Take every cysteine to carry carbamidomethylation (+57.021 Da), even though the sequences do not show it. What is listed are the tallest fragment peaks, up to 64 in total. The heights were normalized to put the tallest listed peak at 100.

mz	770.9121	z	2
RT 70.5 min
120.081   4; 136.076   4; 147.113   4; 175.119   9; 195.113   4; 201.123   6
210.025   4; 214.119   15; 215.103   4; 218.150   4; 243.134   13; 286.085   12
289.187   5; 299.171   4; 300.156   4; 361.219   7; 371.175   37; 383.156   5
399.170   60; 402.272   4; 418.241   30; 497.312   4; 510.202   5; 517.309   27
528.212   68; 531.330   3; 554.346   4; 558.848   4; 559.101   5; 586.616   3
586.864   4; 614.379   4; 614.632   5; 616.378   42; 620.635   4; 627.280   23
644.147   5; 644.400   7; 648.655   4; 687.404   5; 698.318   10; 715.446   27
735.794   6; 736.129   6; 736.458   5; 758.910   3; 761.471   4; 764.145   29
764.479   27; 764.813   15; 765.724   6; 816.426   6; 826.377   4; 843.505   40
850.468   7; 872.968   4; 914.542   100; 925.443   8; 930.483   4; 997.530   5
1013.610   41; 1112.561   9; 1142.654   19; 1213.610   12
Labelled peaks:
914.542 y9
528.212 b5
399.170 b4
616.378 y6
1013.610 y10
843.505 y8
371.175 a4
418.241 y4
715.446 y7
517.309 y5
627.280 b6
1142.654 y11
243.134 internal-LE
286.085 b3
698.318 b7
175.119 y1
925.443 b9
361.219 y3
510.202 b5-H2O
299.171 internal-VAQ
300.156 internal-GLE
826.377 b8
Match: MN[Ammonia-loss]GLEVAQVVVGSVR
Match probability: 0.70
Other possibilities: nothing close
Measured neutral mass: 1539.810 Da

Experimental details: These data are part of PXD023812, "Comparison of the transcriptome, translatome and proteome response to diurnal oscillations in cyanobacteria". Taxon: Synechocystis sp. PCC 6803 substr. GT-I. Recorded for this sample: strain: PCC 6803 substrain GT-I; material: cells; medium: BG-11; setting: turbidostat photobioreactor, artificial day-night light regime, 7% CO2. Digest: trypsin. Data were collected with HCD fragmentation on Q Exactive HF.